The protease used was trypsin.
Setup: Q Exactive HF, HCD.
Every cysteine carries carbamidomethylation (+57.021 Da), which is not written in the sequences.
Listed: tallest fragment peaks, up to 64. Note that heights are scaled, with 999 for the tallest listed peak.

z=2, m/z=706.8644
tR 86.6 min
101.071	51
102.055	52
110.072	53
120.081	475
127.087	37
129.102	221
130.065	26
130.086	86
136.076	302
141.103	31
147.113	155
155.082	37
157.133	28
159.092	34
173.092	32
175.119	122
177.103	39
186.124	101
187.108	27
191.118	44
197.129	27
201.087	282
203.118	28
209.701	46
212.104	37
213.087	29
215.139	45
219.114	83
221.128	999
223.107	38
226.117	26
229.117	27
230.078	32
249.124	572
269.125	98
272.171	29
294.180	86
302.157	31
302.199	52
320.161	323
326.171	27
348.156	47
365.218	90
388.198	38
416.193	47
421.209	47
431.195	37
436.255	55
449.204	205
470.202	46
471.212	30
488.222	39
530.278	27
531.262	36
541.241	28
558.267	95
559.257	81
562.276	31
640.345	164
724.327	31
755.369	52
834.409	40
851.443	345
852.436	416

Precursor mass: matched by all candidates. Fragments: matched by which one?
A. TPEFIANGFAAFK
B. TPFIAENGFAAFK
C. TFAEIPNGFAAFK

Option C: TFAEIPNGFAAFK. Counting the matched b and y ions gives 5 for A, 5 for B and 9 for C.

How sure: 99%
Assignments:
102.055,E immonium
120.081,F immonium
129.102,y1-H2O
130.086,y1-NH3
147.113,y1
173.092,internal-AE-CO
191.118,internal-FA-CO
201.087,internal-AE
212.104,internal-PN
219.114,internal-FA
221.128,a2
249.124,b2
269.125,internal-PNG
294.180,y2
320.161,b3
348.156,internal-FAE
365.218,y3
416.193,internal-PNGF
421.209,a4
431.195,b4-H2O
436.255,y4
449.204,b4
558.267,internal-PNGFAA
640.345,y6
755.369,b7-H2O
834.409,y8-NH3
851.443,y8